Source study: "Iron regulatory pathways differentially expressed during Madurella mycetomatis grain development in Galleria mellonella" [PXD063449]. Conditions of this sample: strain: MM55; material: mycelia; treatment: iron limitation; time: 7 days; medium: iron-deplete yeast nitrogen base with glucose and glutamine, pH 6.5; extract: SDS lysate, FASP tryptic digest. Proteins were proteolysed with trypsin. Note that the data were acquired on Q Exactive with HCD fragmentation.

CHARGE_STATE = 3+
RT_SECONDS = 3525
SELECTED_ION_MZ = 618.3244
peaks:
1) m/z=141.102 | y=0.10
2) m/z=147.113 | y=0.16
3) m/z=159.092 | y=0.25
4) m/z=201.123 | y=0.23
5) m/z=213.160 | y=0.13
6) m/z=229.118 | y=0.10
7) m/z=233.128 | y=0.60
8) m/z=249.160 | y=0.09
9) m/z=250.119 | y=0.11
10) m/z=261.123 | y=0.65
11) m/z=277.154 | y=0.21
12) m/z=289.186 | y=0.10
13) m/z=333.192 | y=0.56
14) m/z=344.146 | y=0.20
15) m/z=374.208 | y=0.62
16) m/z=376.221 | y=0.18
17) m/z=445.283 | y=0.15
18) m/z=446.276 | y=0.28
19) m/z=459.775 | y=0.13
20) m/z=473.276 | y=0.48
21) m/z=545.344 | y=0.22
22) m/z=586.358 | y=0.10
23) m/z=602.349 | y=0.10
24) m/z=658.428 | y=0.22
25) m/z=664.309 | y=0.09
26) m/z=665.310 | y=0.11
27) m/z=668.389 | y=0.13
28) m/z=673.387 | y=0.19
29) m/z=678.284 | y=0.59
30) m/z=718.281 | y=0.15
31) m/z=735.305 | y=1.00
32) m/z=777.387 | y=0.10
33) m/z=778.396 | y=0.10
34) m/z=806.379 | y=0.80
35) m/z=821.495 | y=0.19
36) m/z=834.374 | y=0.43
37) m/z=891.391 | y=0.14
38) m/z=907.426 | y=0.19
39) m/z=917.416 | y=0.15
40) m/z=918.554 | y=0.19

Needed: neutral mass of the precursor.
Mass (neutral) 1851.951 Da, computed as (m/z − 1.00728) × 3.

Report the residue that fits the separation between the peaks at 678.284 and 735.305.
Peak-to-peak difference 57.021; matches glycine (G), residue mass 57.021.

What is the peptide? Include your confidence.
NYREDGVTPYIVIWK
Estimated probability: 99%
Close rivals: none in contention

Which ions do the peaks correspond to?
b6+ 735.305, a7+ 806.379, PY internal 261.123, PYI internal 374.208, PY-CO internal 233.128, b5+ 678.284, y2+ 333.192, PYIV internal 473.276, b7+ 834.374, y3+ 446.276, immonium W 159.092, VT internal 201.123, y4+ 545.344, y5+ 658.428, YI internal 277.154, y6+ 821.495, YIV internal 376.221, y1+ 147.113, b6-NH3+ 718.281, b8-H2O+ 917.416, IV internal 213.160, y7++ 459.775, a2+ 250.119, PYIVI internal 586.358, YI-CO internal 249.160

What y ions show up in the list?
y1, y2, y3, y4, y5, y6 and y7.

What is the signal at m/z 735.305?
The ion observed at m/z 735.305 is b6+. It represents the first 6 residues (NYREDG), charge 1+.